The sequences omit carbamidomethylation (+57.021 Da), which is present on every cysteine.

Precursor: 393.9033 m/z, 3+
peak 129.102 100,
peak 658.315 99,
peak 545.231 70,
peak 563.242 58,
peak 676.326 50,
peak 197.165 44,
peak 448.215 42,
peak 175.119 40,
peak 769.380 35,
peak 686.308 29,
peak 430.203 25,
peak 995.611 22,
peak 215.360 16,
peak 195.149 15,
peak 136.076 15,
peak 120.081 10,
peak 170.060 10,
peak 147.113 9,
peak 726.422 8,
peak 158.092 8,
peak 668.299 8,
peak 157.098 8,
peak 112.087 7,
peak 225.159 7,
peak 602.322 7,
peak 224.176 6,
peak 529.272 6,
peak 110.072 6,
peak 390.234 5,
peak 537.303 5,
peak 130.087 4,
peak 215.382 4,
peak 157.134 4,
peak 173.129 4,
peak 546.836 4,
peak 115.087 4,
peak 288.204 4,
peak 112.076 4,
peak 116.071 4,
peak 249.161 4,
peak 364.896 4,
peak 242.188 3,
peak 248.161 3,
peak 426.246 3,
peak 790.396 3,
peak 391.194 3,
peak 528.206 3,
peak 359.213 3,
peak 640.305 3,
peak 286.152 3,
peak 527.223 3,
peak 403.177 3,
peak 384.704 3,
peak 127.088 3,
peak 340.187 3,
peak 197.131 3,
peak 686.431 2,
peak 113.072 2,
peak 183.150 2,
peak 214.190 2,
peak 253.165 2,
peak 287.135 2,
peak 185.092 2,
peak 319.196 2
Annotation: 112.087: R-NH3 immonium, 157.098: a2, 158.092: y1-NH3, 175.119: y1, 185.092: b2, 288.204: y2, 364.896: y9 3+, 546.836: y9 2+, 726.422: y6, 995.611: y8
Possible peptides:
#1 SPLRPNQVIR - toss-up, 50%
#2 another sequence or form - toss-up, 50%
Precursor neutral mass: 1178.688 Da

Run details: The sample was taken from Mus musculus. Sample conditions: material: testis; genotype: wild type; time: adult; extract: immunoprecipitate. Protease for the digest: trypsin. Spectra from Q Exactive. Where isotope peaks gave a fragment's charge, it was converted to its singly charged m/z.